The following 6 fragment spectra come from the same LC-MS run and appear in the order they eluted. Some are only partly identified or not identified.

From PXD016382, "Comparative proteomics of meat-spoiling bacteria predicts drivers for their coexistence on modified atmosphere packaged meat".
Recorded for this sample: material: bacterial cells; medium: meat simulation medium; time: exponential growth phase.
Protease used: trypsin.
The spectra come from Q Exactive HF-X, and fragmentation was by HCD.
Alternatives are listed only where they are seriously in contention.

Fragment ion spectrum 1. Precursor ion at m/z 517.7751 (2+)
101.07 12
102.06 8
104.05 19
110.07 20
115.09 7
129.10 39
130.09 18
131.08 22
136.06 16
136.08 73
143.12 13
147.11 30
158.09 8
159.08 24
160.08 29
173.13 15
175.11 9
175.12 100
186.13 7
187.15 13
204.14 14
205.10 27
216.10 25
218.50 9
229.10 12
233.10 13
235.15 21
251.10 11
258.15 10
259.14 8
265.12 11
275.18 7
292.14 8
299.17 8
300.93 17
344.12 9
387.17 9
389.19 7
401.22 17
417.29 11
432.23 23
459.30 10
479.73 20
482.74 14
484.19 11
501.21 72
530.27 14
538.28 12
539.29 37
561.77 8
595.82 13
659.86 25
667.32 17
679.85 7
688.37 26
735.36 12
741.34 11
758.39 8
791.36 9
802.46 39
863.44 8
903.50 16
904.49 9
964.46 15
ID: MTSQQALQK (0.75)
Peak identities: {"101.07": "imm. Q", "104.05": "imm. M", "129.10": "y1-H2O", "130.09": "y1-NH3", "147.11": "y1", "205.10": "a2", "233.10": "b2", "258.15": "y2-NH3", "275.18": "y2", "292.14": "a3", "459.30": "y4", "802.46": "y7", "903.50": "y8"}

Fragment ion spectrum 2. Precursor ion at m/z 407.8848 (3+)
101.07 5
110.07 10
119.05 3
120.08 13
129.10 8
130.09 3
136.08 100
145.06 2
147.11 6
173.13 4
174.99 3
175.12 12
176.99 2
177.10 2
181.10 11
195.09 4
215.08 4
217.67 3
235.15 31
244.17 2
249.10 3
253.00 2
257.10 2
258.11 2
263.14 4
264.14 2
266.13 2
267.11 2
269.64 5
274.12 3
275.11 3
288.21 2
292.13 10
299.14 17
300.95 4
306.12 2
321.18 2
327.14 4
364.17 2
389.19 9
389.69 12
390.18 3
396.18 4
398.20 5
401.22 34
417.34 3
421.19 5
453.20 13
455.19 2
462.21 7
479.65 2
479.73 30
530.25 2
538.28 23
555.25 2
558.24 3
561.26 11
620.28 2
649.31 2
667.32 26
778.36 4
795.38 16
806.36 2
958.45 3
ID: unassigned

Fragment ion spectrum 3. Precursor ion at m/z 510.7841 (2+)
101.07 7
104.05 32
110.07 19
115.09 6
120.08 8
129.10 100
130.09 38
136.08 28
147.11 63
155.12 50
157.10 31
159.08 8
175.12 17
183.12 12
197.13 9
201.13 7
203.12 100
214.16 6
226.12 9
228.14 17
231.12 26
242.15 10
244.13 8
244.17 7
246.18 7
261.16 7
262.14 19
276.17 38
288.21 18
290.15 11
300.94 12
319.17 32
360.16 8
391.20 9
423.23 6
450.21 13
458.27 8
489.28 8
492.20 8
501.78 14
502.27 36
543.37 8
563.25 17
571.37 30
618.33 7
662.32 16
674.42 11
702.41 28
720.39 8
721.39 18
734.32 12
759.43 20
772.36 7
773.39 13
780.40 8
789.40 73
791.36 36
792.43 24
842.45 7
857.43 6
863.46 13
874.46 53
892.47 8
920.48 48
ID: RVTTLMGDK (0.80); alternatively RISTLMGDK (0.05)
Peak identities (best match): {"104.05": "imm. M", "129.10": "y1-H2O", "130.09": "y1-NH3", "147.11": "y1", "244.13": "y2-H2O", "262.14": "y2", "319.17": "y3", "450.21": "y4", "501.78": "parent-H2O²⁺", "502.27": "parent-NH3²⁺", "543.37": "a5", "571.37": "b5", "702.41": "b6", "759.43": "b7", "857.43": "b8-NH3", "874.46": "b8"}
Looks chimeric with: MVEVASDDR, 2+, precursor 511.24. Ions: y1 175.12, b2 231.12, y2 290.15, b3 360.16, y5 563.25, y6 662.32, y7 791.36

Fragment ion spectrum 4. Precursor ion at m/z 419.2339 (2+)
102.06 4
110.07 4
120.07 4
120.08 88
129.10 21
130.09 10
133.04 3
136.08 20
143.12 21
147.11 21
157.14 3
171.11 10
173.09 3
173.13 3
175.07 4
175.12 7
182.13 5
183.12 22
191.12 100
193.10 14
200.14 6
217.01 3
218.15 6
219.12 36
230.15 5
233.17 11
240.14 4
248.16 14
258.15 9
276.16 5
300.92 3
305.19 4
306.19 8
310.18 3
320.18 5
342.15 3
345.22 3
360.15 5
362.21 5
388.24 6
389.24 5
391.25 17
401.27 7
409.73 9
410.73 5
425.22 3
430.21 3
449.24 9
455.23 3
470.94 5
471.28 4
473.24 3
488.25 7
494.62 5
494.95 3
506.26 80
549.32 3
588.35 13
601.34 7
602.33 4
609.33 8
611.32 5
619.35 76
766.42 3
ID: AFIGSNTK (0.99)
Peak identities: {"120.08": "imm. F", "129.10": "y1-H2O", "130.09": "y1-NH3", "143.12": "int IG-CO", "147.11": "y1", "171.11": "int IG", "191.12": "a2", "219.12": "b2", "230.15": "y2-H2O", "240.14": "int IGS-H2O", "248.16": "y2", "258.15": "int IGS", "310.18": "y6²⁺", "360.15": "int GSNT", "362.21": "y3", "449.24": "y4", "488.25": "y5-H2O", "506.26": "y5", "601.34": "y6-H2O", "602.33": "y6-NH3", "619.35": "y6", "766.42": "y7"}

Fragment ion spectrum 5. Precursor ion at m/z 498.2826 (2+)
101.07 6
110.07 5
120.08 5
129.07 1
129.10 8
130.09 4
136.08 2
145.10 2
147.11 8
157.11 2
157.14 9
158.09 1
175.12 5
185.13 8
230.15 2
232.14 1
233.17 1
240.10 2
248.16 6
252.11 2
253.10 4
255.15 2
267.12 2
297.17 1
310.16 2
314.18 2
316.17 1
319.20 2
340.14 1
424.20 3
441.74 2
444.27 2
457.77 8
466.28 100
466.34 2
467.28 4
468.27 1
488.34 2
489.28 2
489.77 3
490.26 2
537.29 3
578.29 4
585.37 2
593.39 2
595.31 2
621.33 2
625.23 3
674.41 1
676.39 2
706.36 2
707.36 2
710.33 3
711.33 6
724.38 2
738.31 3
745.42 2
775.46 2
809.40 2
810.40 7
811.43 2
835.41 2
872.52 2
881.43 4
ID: none found

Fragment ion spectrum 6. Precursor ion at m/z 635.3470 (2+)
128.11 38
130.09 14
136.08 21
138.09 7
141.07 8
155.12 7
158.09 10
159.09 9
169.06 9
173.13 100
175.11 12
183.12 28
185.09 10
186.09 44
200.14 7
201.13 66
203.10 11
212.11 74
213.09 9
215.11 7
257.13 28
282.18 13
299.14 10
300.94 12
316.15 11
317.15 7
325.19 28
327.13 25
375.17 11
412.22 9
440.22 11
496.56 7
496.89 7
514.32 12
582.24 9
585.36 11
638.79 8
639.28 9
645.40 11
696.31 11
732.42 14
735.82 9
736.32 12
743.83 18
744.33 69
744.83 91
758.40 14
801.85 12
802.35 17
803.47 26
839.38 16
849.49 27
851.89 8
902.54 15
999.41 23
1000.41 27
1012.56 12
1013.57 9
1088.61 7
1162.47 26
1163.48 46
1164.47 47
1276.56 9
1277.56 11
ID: none found